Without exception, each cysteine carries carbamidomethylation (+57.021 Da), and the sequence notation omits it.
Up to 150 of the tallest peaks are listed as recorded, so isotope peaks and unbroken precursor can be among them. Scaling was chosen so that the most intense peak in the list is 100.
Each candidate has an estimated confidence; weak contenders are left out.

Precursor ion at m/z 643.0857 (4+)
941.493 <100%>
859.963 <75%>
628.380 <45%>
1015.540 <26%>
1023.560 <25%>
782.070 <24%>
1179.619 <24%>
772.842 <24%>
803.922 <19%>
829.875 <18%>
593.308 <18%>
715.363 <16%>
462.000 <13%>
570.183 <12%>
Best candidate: INAGANFYIVGRDPAGMGHPVEKR
Estimated confidence: low
Measured neutral mass: 2568.314 Da
Labelled peaks: y5 628.380 | y16++ 859.963 | y17++ 941.493

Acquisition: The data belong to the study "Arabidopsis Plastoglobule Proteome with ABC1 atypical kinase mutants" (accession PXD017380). Sample: Arabidopsis thaliana. Experimental condition: strain: Col-0; time: 2.5 weeks growth; medium: soil, 16 hour photoperiod. For digestion, trypsin was used. The measurements were made on Q Exactive.